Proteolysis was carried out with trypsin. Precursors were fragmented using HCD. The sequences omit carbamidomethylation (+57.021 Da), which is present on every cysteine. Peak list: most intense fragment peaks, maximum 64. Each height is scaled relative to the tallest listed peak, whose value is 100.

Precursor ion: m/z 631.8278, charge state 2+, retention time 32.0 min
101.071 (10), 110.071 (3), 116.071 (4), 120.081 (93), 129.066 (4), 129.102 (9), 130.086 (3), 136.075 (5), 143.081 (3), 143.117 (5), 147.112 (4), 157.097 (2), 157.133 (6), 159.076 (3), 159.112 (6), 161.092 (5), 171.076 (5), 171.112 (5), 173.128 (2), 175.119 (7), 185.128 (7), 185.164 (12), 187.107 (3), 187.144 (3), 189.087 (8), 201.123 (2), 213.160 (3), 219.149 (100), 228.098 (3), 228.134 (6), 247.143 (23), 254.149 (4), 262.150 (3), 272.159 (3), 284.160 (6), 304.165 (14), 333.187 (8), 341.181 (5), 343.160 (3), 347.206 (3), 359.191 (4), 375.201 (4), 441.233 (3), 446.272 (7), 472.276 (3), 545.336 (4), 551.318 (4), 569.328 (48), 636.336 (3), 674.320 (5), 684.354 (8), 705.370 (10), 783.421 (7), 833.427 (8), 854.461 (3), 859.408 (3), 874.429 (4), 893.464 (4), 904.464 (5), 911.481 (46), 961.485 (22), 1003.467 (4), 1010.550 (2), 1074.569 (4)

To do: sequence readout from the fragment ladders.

A neutral mass of 1261.641 Da follows from the precursor at m/z 631.8278 with charge 2+.

y ladder, read from the C-terminal end, beginning with water plus a proton (19.018):
y1 175.119: +156.101 = R
y2 262.150: +87.031 = S
y3 333.187: +71.037 = A
y4 446.272: +113.085 = L/I
y5 545.336: +99.064 = V
y6 705.370: +160.034 = C(+57.02)
y7 833.427: +128.057 = Q
y8 904.464: +71.037 = A
y9 961.485: +57.021 = G
y10 1074.569: +113.084 = L/I
Last y -> MH+ (whole peptide): 188.08 = a gap consistent with G + M, or S + T

b series, N-terminal residue first, counted from a proton (1.007):
b2 189.087: +188.080 = a gap consistent with G + M, or S + T
b4 359.191: +170.104 = a gap consistent with A + V, or G + L/I

So far the sequence reads [gap 188.080]LGAQCVLASR, with masses in place of the unread parts. L stands for leucine or isoleucine, which have the same mass.

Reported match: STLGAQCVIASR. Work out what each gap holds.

The gap of 188.080 is ST, calculated 188.080.
Calculated mass 1261.645 Da; observed 1261.641 Da.

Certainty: high
Annotated peaks: 175.119 y1; 262.150 y2; 333.187 y3; 446.272 y4; 545.336 y5; 705.370 y6; 833.427 y7; 904.464 y8; 961.485 y9; 1074.569 y10; 189.087 b2; 359.191 b4; 171.076 b2-H2O; 284.160 b3-H2O; 341.181 b4-H2O; 161.092 a2; 101.071 immonium Q